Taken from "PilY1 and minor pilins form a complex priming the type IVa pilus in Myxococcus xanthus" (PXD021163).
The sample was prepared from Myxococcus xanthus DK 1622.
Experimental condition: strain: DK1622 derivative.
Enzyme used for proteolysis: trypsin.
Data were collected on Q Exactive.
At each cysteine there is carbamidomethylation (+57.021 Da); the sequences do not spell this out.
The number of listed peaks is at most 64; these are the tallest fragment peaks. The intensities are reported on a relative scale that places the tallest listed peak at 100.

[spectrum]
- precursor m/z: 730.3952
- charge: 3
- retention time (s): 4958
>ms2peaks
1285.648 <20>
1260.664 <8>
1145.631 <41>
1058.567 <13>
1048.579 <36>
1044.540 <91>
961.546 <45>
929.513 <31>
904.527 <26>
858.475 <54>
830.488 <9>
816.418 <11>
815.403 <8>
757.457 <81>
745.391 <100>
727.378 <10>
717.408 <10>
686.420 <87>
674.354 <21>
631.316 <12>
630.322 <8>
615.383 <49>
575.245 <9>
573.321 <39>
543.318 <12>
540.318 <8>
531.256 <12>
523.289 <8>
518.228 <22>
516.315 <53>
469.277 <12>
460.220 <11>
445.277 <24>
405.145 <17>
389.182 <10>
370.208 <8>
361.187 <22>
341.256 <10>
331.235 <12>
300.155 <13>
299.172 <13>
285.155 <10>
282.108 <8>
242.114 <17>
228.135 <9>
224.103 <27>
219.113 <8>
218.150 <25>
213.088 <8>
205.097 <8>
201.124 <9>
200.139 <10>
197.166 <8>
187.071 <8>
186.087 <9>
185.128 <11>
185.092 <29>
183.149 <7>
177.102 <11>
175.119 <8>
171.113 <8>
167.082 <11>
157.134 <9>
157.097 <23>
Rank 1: KVLSDMAIADPSGFAAVANIAK
How sure: 99%
Modifications: none
Chemical formula: C97H161N25O30S
Monoisotopic mass: 2188.1562 Da
Error: +3.5 ppm
Intensity explained: 87%
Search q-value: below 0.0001
Protein: Large ribosomal subunit protein bL20 (rplT, Q1D6E1)
Location: 92-113
Order taken from the database: K1-L3, S4-D5, A21-K22
Labelled peaks:
218.150 → y2
331.235 → y3
445.277 → y4
516.315 → y5
615.383 → y6
686.420 → y7
757.457 → y8
904.527 → y9
961.546 → y10
1048.579 → y11
1145.631 → y12
573.321 → y12++
1260.664 → y13
341.256 → b3
543.318 → b5
674.354 → b6
745.391 → b7
858.475 → b8
929.513 → b9
1044.540 → b10
1285.648 → b13
200.139 → y2-H2O
201.124 → y2-NH3
727.378 → b7-H2O
157.097 → int PS-CO
157.134 → int AI-CO
167.082 → int PS-H2O
171.113 → int AV
177.102 → int GF-CO
185.092 → int PS
185.128 → int AI
186.087 → int AN
187.071 → int AD
205.097 → int GF
213.088 → int DP
219.113 → int FA
224.103 → int PSG-H2O
228.135 → int NI
242.114 → int PSG
285.155 → int VAN
299.172 → int ANI
300.155 → int IAD
370.208 → int ANIA
389.182 → int PSGF
405.145 → int SDMA
460.220 → int PSGFA
531.256 → int PSGFAA